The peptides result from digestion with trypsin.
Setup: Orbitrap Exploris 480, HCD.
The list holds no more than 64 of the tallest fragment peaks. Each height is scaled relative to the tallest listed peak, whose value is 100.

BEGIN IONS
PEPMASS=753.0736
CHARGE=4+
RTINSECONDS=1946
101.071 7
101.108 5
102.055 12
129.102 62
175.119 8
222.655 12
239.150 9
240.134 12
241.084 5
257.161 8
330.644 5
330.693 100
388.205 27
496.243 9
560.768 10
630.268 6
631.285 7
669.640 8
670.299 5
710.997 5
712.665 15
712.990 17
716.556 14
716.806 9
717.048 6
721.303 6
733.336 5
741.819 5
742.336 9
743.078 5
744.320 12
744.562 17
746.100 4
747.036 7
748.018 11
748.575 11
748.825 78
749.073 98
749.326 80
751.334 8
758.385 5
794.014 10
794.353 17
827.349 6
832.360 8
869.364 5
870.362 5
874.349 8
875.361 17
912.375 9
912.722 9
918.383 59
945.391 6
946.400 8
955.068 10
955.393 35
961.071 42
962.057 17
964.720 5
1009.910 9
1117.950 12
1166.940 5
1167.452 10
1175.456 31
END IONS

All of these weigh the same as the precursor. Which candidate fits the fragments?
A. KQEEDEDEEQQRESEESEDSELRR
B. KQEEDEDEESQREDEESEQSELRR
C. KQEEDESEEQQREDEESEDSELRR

Choose A, KQEEDEDEEQQRESEESEDSELRR. The matched b and y ions number 21 for A, 14 for B and 17 for C.

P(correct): 99%
Peaks accounted for:
- imm Q, 101.071
- a1, 101.108
- imm E, 102.055
- y1, 175.119
- y3^2, 222.655
- b2-H2O, 239.150
- b2-NH3, 240.134
- b2, 257.161
- y5^2, 330.693
- y6^2, 388.205
- y8^2, 496.243
- y9^2, 560.768
- b5, 630.268
- y16^3, 669.640
- y17^3, 712.665
- y12^2, 733.336
- precursor-H2O^4, 748.575
- precursor-NH3^4, 748.825
- precursor-NH3^4 iso1, 749.073
- precursor-NH3^4 iso2, 749.326
- y6-NH3, 758.385
- y19^3, 794.014
- y19^3 iso1, 794.353
- y20^3, 832.360
- b7, 874.349
- y21^3, 875.361
- y22^3, 918.383
- b15^2, 945.391
- y23^3, 961.071
- b16^2, 1009.910
- b18^2, 1117.950
- b19-NH3^2, 1166.940
- b19^2, 1175.456